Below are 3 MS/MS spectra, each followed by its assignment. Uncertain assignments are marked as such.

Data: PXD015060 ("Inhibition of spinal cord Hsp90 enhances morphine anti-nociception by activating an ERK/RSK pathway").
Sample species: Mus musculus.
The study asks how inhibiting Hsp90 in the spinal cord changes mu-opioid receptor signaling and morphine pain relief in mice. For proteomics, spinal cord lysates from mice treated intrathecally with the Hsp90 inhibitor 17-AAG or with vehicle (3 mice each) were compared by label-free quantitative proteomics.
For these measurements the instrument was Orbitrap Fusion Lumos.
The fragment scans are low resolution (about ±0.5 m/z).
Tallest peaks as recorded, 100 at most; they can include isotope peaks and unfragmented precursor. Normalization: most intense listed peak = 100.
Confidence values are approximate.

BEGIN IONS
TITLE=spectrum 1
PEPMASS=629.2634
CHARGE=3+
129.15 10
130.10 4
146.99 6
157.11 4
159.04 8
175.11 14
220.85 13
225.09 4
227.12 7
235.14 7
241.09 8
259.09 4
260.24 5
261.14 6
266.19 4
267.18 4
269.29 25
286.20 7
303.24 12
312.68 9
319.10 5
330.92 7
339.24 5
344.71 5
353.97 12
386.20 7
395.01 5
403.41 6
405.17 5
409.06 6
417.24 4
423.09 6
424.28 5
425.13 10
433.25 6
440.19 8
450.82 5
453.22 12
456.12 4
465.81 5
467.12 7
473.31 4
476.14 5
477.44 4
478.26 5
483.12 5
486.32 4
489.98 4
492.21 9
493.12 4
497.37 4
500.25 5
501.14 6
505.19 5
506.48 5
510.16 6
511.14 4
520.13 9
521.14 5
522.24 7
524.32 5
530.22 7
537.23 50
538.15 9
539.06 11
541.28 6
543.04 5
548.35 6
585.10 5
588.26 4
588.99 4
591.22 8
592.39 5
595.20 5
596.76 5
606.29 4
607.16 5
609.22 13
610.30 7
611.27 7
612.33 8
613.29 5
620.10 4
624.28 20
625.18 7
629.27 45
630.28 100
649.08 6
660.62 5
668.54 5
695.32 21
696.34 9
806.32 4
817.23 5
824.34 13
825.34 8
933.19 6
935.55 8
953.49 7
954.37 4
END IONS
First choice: VSEHSS(ph)PEEEASPHQR 55%; or VSEHS(ph)SPEEEASPHQR 40%
Same sequence; the site is what is uncertain.
Matched peaks under the best match:
175.11  y1
303.24  y2
440.19  y3
537.23  y4
269.29  y4²⁺
624.28  y5
695.32  y6
824.34  y7
953.49  y8
477.44  y8²⁺
453.22  b4
467.12  b8²⁺
157.11  y1-H2O
606.29  y5-H2O
806.32  y7-H2O
522.24  b5-H2O
609.22  b6-H3PO4
159.04  a2
312.68  y5²⁺ or y8-H2O³⁺
353.97  b7-H3PO4²⁺ or b6²⁺
538.15  y4 iso1
610.30  b6-H3PO4 iso1
625.18  y5 iso1
696.34  y6 iso1
825.34  y7 iso1
954.37  y8 iso1

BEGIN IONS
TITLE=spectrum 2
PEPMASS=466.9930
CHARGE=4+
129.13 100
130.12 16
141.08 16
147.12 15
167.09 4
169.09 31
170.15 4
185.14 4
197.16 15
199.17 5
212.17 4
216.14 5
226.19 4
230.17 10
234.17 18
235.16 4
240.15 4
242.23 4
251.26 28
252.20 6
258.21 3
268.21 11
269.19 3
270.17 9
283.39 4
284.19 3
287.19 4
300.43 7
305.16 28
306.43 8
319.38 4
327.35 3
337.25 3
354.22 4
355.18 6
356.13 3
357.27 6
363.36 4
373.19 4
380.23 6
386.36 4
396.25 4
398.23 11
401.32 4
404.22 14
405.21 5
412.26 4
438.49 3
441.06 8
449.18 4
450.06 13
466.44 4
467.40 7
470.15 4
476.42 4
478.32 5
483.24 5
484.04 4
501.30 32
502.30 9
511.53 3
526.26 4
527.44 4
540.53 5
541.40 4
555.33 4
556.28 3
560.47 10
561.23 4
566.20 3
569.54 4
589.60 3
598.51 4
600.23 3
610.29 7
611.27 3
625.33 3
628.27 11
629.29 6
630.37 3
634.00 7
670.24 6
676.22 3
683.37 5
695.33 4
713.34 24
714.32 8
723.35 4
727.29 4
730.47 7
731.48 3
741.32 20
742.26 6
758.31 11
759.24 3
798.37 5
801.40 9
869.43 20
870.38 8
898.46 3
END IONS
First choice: ADS(ph)RESLKPATKPVASK 60%; or ADSRES(ph)LKPATKPVASK 40%
Same sequence; the site is what is uncertain.
Matched peaks under the best match:
147.12  y1
234.17  y2
305.16  y3
404.22  y4
501.30  y5
251.26  y5²⁺
730.47  y7
801.40  y8
268.21  y8³⁺
898.46  y9
450.06  y9²⁺
560.47  y15³⁺
129.13  y1-H2O
216.14  y2-H2O
287.19  y3-H2O
713.34  y7-NH3
169.09  b2-H2O
412.26  b4-H3PO4
628.27  b6-H3PO4
741.32  b7-H3PO4
869.43  b8-H3PO4
634.00  b12-H3PO4²⁺
405.21  y4 iso1
502.30  y5 iso1
714.32  y7-NH3 iso1
742.26  b7-H3PO4 iso1
870.38  b8-H3PO4 iso1

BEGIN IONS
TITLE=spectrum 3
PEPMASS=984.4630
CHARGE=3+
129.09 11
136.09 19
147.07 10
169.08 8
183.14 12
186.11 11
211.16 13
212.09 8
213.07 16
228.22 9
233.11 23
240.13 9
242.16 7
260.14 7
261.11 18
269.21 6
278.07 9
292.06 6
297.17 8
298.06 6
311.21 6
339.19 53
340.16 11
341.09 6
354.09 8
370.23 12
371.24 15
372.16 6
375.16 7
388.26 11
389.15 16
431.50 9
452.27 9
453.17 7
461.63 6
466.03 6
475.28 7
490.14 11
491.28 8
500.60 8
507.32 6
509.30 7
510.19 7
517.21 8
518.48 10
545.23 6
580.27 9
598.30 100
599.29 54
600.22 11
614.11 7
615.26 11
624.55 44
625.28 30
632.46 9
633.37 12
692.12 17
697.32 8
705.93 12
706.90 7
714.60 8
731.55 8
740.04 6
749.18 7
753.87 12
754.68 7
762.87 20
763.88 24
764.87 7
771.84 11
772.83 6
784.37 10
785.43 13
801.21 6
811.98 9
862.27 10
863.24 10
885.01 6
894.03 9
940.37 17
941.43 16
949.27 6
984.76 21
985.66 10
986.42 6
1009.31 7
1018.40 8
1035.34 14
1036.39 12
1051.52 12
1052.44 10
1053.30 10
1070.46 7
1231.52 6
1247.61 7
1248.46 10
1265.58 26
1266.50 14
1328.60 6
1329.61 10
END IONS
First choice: not identified